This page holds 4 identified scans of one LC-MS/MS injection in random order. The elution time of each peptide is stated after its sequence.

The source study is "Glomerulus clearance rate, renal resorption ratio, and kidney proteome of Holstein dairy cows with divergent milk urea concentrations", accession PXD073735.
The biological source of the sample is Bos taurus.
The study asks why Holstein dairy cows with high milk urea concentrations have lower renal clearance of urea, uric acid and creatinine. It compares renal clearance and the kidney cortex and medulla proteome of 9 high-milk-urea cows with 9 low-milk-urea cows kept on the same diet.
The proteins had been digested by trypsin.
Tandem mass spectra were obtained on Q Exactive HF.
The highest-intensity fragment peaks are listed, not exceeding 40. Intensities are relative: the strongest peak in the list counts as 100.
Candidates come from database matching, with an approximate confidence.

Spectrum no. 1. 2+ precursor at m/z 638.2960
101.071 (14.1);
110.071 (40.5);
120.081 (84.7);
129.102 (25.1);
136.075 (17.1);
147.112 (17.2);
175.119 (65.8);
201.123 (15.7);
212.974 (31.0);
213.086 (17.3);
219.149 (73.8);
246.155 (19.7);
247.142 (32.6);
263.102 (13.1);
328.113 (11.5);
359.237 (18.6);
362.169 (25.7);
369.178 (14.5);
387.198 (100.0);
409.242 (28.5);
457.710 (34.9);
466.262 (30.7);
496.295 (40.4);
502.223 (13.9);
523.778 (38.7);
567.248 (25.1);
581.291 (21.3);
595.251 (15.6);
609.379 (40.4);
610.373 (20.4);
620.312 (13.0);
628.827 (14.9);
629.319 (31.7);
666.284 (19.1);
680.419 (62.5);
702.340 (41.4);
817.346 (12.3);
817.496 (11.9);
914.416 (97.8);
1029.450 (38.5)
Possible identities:
- VFDPDSLDPDR (0.99)
Ion assignments: 387.198 (y3); 914.416 (y8); 120.081 (Imm-F); 219.149 (a2); 175.119 (y1); 702.340 (y6); 1029.450 (y9); 457.710 (y8++); 247.142 (b2); 362.169 (b3); 213.086 (internal-DP); 201.123 (internal-SL); 502.223 (y4); 263.102 (internal-FD); 328.113 (internal-DPD)
Eluted at 55.0 min

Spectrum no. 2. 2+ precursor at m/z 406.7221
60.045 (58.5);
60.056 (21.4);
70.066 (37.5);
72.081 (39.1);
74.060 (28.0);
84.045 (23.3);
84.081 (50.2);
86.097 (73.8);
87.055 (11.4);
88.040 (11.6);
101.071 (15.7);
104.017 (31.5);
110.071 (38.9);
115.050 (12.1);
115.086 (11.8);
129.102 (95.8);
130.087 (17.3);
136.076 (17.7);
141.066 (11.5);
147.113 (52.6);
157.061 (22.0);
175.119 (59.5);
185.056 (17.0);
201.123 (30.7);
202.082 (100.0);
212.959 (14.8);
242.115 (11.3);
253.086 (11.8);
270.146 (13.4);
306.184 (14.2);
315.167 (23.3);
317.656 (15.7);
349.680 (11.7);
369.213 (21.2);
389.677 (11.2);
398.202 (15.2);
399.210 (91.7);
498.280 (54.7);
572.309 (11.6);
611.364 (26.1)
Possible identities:
- SNLVSHR (0.90)
Ion assignments: 202.082 (b2); 399.210 (y3); 86.097 (Imm-L/I); 175.119 (y1); 60.045 (a1); 498.280 (y4); 72.081 (Imm-V); 110.071 (Imm-H); 611.364 (y5); 315.167 (b3); 185.056 (b2-NH3); 306.184 (y5++); 87.055 (Imm-N)
Eluted at 8.6 min

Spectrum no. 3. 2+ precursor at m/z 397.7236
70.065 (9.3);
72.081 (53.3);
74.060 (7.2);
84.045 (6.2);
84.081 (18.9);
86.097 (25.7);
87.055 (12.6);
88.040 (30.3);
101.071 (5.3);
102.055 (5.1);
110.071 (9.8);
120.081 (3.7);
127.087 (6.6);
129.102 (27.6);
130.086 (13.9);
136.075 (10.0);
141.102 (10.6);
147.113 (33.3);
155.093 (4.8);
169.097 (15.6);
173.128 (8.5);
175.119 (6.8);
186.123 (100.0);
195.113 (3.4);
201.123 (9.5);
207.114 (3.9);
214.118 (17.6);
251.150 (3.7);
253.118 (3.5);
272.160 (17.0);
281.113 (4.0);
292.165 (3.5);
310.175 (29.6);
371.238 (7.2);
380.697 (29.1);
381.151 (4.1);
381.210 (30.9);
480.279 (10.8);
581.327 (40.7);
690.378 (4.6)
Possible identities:
- NVTVAYK (0.99)
Ion assignments: 186.123 (a2); 72.081 (Imm-V); 581.327 (y5); 147.113 (y1); 381.210 (y3); 310.175 (y2); 129.102 (y1-H2O); 84.081 (Imm-K-NH3); 214.118 (b2); 272.160 (internal-TVA); 130.086 (y1-NH3); 87.055 (a1); 480.279 (y4); 136.075 (Imm-Y); 201.123 (internal-VT); 173.128 (internal-VT-CO); 74.060 (Imm-T); 292.165 (y2-H2O)
Eluted at 20.5 min

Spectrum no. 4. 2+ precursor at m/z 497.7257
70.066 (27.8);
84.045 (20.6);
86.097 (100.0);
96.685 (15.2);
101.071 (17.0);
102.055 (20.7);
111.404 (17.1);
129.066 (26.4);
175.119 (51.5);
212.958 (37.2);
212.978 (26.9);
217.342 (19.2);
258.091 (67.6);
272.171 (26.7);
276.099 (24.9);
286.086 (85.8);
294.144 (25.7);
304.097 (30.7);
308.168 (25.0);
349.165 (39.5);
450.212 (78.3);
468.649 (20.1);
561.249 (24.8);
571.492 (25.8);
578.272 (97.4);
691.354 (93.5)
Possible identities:
- EC[+71.0371]LQTC[+71.0371]R (0.99)
Ion assignments: 86.097 (Imm-L/I); 578.272 (y4); 691.354 (y5); 286.086 (b2-H2O); 450.212 (y3); 175.119 (y1); 349.165 (y2); 304.097 (b2); 276.099 (a2); 561.249 (y4-NH3); 102.055 (a1); 84.045 (Imm-E-H2O); 101.071 (Imm-Q)
Eluted at 15.3 min